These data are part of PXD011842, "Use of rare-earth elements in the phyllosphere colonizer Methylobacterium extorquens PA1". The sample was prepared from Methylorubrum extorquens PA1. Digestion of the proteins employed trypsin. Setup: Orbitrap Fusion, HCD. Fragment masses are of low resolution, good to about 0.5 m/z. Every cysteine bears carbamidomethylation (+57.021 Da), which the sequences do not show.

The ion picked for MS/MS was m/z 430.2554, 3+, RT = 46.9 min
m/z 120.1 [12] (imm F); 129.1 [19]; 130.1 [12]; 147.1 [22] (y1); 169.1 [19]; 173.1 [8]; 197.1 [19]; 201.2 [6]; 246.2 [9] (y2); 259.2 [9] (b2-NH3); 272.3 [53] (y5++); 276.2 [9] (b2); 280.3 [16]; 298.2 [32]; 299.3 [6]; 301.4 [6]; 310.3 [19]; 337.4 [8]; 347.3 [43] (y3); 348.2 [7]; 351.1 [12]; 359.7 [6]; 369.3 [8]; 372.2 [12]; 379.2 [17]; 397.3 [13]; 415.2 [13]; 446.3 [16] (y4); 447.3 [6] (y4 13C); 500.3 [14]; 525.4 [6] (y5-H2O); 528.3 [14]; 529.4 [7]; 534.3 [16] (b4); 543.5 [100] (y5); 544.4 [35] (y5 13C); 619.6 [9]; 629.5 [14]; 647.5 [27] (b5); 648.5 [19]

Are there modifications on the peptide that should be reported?
None to report.

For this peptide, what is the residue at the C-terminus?
K (lysine).

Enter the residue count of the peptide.
Length: 11 residues.

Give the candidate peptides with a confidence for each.
FKEEIVPVTVK (99%)

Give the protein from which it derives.
Beta-ketothiolase (KEC54_19050, A0AAX3WAP5), residues 197 to 207; it is shared, with other genes numbering 1.

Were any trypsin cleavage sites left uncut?
Missed cleavage count: 1; located after K2.

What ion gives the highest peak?
m/z: 543.5 | Ion: y5 | Description: the last 5 residues (PVTVK), charge 1+